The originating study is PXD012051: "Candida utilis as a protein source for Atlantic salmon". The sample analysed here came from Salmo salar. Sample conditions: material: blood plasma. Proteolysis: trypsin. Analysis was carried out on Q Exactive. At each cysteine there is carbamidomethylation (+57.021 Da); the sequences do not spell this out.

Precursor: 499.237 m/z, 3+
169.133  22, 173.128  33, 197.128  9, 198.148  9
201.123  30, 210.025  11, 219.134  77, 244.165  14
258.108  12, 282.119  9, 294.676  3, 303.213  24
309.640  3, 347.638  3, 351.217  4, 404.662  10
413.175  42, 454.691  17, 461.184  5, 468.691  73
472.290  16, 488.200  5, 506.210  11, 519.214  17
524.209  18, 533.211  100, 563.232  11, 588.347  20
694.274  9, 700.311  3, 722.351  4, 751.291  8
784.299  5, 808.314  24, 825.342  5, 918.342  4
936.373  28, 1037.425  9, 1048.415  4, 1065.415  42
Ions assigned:
| m/z | ion |
|---|---|
| 533.21 | b(11)^2 |
| 219.13 | y(2) |
| 468.69 | b(10)^2 |
| 1065.42 | b(11) |
| 201.12 | y(2)-H2O |
| 936.37 | b(10) |
| 808.31 | b(9) |
| 524.21 | b(11)-H2O^2 |
| 258.11 | QE internal |
| 563.23 | b(6) |
| 506.21 | b(5) |
| 404.66 | b(9)^2 |
| 694.27 | b(7) |
| 282.12 | b(3) |
| 1037.43 | a(11) |
| 751.29 | b(8) |
| 488.20 | b(5)-H2O |
| 347.64 | b(7)^2 |
Top candidate: GSHSHGMGGQEIVTV (confidence 99%)
Molecular formula: C61H98N20O22S; Monoisotopic mass: 1494.6885 Da; Intensity explained: 64%; Cleavages seen: 9 of 14; Protein match: Fetuin B (fetub, A0A1S3KK24); Protein positions: 236-250; Organism: Salmo salar; Measured neutral mass: 1494.689 Da; Order not fixed by the main ion series: G1-H3, S4-H5, I12-V13, T14-V15